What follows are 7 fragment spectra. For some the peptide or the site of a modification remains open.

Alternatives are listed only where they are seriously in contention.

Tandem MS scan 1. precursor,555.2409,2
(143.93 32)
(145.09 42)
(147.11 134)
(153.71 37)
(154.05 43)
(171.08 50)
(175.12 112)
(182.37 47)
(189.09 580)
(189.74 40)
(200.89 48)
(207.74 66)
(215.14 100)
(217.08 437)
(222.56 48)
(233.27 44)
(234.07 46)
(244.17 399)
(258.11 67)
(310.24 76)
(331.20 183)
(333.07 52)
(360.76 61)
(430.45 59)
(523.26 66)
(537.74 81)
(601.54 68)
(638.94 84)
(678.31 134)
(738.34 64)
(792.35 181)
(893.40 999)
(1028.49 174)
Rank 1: SETNW[Dioxidation]ESPK
Est. probability: 0.90
Runners-up: none
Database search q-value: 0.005
Assignments:
893.40 y7
189.09 a2
217.08 b2
244.17 y2
331.20 y3
792.35 y6
678.31 y5
147.11 y1

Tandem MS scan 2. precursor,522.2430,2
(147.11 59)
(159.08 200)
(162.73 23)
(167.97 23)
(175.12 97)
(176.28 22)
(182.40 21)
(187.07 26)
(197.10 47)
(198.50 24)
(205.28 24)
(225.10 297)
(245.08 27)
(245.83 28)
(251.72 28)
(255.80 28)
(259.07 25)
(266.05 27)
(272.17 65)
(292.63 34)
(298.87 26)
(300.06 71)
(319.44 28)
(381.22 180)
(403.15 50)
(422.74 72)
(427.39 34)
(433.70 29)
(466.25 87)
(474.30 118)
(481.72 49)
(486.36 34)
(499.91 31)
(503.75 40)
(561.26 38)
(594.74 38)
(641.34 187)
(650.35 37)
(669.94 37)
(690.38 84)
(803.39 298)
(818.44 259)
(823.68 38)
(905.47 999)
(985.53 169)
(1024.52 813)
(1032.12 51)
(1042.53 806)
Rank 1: TGEDPYPHK
Est. probability: 0.40
Runners-up: none
Assignments:
159.08 b2
641.34 y5
381.22 y3
147.11 y1
403.15 b4

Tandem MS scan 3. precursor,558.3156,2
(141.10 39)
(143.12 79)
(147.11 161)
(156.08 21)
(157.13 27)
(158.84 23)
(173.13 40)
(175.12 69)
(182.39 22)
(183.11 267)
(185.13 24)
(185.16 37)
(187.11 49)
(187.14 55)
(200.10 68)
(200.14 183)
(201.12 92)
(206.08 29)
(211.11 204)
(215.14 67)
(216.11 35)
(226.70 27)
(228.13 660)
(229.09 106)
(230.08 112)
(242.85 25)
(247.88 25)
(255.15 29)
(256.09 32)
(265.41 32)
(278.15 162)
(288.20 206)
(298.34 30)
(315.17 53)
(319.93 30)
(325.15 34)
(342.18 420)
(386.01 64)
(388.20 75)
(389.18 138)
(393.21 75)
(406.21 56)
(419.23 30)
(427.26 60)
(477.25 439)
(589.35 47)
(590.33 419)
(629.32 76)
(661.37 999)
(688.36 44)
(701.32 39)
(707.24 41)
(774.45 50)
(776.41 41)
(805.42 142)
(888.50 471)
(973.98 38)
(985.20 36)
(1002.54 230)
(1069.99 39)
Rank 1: INNIALAQMK
Est. probability: 0.99
Runners-up: none
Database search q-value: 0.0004
Assignments:
661.37 y6
228.13 b2
888.50 y8
477.25 y4
342.18 b3
590.33 y5
1002.54 y9
211.11 b2-NH3
200.14 a2
278.15 y2
147.11 y1
389.18 y3-NH3
229.09 NN internal
388.20 y3-H2O
200.10 AQ internal
406.21 y3
774.45 y7
325.15 b3-NH3
157.13 IA-CO internal
185.13 IA internal

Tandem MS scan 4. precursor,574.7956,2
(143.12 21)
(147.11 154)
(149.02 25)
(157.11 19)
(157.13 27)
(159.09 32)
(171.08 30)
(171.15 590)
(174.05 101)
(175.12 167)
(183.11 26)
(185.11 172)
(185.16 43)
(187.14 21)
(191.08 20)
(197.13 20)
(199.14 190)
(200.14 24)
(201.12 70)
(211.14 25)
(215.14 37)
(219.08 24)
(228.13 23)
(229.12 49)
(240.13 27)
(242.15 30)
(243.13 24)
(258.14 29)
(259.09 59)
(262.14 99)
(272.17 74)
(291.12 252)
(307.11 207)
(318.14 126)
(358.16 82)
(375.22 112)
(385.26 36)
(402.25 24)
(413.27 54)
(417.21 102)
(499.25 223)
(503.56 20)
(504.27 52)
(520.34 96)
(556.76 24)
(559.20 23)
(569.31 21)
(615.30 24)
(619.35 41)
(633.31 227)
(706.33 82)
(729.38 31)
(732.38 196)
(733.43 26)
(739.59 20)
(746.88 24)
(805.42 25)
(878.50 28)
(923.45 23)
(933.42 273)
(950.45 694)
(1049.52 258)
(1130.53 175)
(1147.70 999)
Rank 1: VVW[Dioxidation]VEEIDK
Est. probability: 0.45
Runners-up: VVW[Dioxidation]VEELDK (0.45)
Leucine and isoleucine cannot be told apart here.
Assignments under the best match:
950.45 y7
171.15 a2
933.42 y7-NH3
1049.52 y8
633.31 y5
732.38 y6
199.14 b2
147.11 y1
318.14 VW[Dioxidation] internal
375.22 y3
417.21 b3
262.14 y2
358.16 VEE internal
201.12 VE-CO internal
259.09 EE internal
504.27 y4
229.12 VE internal
215.14 EI-CO internal
159.09 immonium W
615.30 y5-H2O
243.13 EI internal

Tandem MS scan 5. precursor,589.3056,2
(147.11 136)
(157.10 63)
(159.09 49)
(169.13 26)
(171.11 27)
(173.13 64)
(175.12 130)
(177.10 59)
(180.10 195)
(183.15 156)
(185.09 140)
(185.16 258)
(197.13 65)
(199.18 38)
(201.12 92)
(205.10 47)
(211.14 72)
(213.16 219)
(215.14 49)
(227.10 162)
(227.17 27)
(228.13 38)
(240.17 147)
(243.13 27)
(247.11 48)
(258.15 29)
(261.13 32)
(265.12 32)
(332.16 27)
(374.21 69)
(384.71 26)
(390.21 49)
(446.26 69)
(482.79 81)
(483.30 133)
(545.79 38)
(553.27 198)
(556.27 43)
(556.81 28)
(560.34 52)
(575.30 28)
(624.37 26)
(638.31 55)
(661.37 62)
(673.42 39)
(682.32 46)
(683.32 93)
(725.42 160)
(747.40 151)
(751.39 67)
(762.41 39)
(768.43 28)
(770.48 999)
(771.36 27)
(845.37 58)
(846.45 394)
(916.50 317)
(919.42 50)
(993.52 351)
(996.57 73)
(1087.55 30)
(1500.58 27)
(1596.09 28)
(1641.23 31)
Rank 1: SPFGQIMEIR
Est. probability: 0.99
Runners-up: none
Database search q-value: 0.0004
Assignments:
846.45 y7
993.52 y8
185.09 b2
175.12 y1
157.10 a2
661.37 y5
545.79 y9 2+
332.16 b3

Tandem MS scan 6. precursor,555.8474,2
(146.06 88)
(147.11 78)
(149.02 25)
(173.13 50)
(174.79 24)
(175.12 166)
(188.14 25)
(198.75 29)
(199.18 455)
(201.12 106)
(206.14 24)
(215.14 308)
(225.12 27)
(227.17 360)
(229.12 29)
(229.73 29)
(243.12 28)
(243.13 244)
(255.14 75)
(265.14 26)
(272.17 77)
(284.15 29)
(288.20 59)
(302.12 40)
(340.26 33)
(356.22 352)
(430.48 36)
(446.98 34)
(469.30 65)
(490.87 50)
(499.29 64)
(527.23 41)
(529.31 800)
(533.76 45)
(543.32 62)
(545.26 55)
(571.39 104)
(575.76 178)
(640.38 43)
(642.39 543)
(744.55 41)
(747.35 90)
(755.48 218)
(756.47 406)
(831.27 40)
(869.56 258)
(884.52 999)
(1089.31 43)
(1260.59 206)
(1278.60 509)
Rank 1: IIELLGSIPR
Est. probability: 0.99
Runners-up: none
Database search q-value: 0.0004
Assignments:
884.52 y8
529.31 y5
642.39 y6
199.18 a2
227.17 b2
356.22 b3
215.14 IE-CO internal
243.13 IE internal
755.48 y7
175.12 y1
201.12 SI internal
272.17 y2
255.14 y2-NH3
469.30 b4
173.13 SI-CO internal
225.12 IE-H2O internal

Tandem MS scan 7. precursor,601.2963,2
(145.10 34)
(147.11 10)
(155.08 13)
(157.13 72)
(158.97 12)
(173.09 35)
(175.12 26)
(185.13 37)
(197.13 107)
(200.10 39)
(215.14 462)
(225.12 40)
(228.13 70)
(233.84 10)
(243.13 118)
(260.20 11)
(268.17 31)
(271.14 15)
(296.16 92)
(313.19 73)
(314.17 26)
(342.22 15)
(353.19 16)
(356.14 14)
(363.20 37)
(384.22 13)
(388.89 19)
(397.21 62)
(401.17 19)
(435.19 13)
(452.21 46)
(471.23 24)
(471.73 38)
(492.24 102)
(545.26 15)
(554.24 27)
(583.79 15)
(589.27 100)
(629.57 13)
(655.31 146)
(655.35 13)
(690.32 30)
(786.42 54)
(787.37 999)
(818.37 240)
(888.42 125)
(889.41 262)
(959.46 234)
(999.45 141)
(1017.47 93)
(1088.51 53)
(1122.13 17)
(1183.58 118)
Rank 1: EIATPTHW[Dioxidation]SK
Est. probability: 0.85
Runners-up: none
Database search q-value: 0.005
Assignments:
787.37 y6
215.14 a2
959.46 y8
888.42 y7
243.13 b2
589.27 y4
296.16 b3-H2O
157.13 IA-CO internal
397.21 b4-H2O
452.21 y3
225.12 b2-H2O
185.13 IA internal
173.09 AT internal
145.10 AT-CO internal
690.32 y5
554.24 PTHW[Dioxidation] internal
314.17 b3
471.23 y8-H2O 2+
356.14 HW[Dioxidation] internal
155.08 AT-H2O internal
435.19 y3-NH3
147.11 y1

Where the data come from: Taxonomy: Mus musculus. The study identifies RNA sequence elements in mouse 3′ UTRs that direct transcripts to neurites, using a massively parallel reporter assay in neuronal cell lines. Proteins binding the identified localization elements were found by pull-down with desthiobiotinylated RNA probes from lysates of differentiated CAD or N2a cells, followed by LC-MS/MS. Protein cleavage by trypsin. The mass spectrometer used for acquisition was Q Exactive HF. Where isotope peaks gave a fragment's charge, it was converted to its singly charged m/z.